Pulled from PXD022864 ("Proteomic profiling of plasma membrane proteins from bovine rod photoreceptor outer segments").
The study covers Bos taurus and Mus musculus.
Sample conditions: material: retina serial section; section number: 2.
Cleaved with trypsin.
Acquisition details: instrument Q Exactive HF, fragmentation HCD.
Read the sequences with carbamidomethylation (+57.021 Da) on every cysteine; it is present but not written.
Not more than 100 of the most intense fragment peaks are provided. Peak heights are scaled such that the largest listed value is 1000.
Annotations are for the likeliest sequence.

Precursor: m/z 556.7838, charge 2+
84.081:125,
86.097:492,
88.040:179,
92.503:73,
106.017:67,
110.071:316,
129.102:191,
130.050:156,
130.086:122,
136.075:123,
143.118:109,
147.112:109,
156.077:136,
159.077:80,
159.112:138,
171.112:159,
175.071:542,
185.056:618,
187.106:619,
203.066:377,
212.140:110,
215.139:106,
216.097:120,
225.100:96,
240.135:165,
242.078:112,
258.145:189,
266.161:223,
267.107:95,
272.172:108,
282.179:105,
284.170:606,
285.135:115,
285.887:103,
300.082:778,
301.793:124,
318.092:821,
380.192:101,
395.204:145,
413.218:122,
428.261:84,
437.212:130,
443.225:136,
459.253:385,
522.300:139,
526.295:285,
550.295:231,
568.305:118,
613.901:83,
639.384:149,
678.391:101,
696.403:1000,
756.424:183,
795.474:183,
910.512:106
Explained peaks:
| m/z | ion |
|---|---|
| 147.11 | y1 +K |
| 284.17 | y2 +H |
| 413.22 | y3 +E |
| 526.30 | y4 +L |
| 639.38 | y5 +L |
| 696.40 | y6 +G |
| 795.47 | y7 +V |
| 910.51 | y8 +D |
| 203.07 | b2 +DS |
| 318.09 | b3 +D |
| 129.10 | y1-H2O |
| 130.09 | y1-NH3 |
| 266.16 | y2-H2O |
| 395.20 | y3-H2O |
| 678.39 | y6-H2O |
| 185.06 | b2-H2O |
| 300.08 | b3-H2O |
| 88.04 | a1 |
| 175.07 | a2 |
| 143.12 | GL-CO internal |
| 171.11 | GL internal |
| 267.11 | EH internal |
| 380.19 | LEH internal |
| 84.08 | Imm-K-NH3 |
| 86.10 | Imm-L/I |
| 110.07 | Imm-H |
Candidate peptides:
1. DSDVGLLEHK, near certain
PTMs: none | Theoretical neutral mass: 1111.5510 Da | Cleavages seen: 8 of 9 | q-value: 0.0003